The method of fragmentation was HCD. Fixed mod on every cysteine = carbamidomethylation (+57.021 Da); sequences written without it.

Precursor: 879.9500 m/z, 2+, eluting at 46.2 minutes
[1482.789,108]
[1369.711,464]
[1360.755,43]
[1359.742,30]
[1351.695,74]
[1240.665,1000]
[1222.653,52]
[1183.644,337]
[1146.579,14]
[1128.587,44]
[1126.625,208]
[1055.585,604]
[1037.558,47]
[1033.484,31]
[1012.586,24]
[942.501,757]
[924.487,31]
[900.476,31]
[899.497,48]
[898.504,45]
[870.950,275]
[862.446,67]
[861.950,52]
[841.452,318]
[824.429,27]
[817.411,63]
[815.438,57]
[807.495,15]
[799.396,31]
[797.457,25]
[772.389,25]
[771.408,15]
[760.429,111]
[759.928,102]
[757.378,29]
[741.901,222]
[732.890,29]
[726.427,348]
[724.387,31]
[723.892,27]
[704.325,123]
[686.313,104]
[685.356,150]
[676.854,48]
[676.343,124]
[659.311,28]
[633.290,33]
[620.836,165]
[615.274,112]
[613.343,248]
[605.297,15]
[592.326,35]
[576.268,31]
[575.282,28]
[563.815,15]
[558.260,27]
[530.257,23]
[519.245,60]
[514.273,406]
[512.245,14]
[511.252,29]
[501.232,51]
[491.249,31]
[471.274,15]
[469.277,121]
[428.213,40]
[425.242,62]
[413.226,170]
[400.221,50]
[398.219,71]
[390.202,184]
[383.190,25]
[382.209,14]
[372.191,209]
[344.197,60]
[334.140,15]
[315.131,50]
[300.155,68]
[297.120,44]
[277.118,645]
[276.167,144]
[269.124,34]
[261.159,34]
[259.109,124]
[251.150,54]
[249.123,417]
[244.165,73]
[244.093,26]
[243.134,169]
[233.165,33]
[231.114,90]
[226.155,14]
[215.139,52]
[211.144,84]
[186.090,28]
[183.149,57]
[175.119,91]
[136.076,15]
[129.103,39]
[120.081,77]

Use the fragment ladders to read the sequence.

From precursor m/z 879.9500 and charge 2+, the neutral mass comes to 1757.885 Da.

y ladder from the C-terminus, baseline water + proton = 19.018:
y1 175.119: +156.101 = R
y2 276.167: +101.048 = T
y3 413.226: +137.059 = H
y4 514.273: +101.047 = T
y5 613.343: +99.070 = V
y6 726.427: +113.084 = L/I
y7 841.452: +115.025 = D
y8 942.501: +101.049 = T
y9 1055.585: +113.084 = L/I
y10 1126.625: +71.040 = A
y11 1183.644: +57.019 = G
y12 1240.665: +57.021 = G
y13 1369.711: +129.046 = E
y14 1482.789: +113.078 = L/I
The whole peptide (MH+) lies 276.10 above the last y ion, matching a gap, perhaps E + F

b series, read from the N-terminus, beginning at a proton (1.007):
b2 277.118: +276.111 = a gap, perhaps E + F
b3 390.202: +113.084 = L/I
b4 519.245: +129.043 = E
b5 576.268: +57.023 = G
b6 633.290: +57.022 = G
b7 704.325: +71.035 = A
b8 817.411: +113.086 = L/I
b10 1033.484: +216.073 = a gap, perhaps D + T, or E + S

So far the sequence reads {276.111}LEGGALTDLVTHTR, with masses in place of the unread parts. Leu and Ile weigh the same, so both are written L.

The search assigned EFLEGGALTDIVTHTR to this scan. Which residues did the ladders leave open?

- EF: calculated 276.111, observed 276.111
The peptide's calculated mass is 1757.895 Da.

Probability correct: 0.99
Fragment matches:
  1240.665 y12
  942.501 y8
  277.118 b2
  1055.585 y9
  1369.711 y13
  249.123 a2
  514.273 y4
  726.427 y6
  1183.644 y11
  841.452 y7
  870.950 precursor-H2O^2
  613.343 y5
  741.901 y14^2
  372.191 b3-H2O
  1126.625 y10
  390.202 b3
  413.226 y3
  243.134 LE internal
  620.836 y12^2
  685.356 y13^2
  276.167 y2
  259.109 b2-H2O
  704.325 b7
  615.274 b6-H2O
  1482.789 y14
  686.313 b7-H2O
  175.119 y1
  120.081 F immonium
  1351.695 y13-H2O
  300.155 LEG internal
  817.411 b8
  519.245 b4
  815.438 y15^2
  1222.653 y12-H2O
  215.139 LT internal
  501.232 b4-H2O
  315.131 EGGA internal
  592.326 y11^2
  261.159 FL internal
  233.165 FL-CO internal
  633.290 b6
  1033.484 b10
  491.249 a4
  924.487 y8-H2O
  799.396 b8-H2O
  576.268 b5
  732.890 y14-H2O^2
  824.429 y7-NH3
  558.260 b5-H2O
  244.093 EGG internal
  563.815 y10^2
  605.297 a6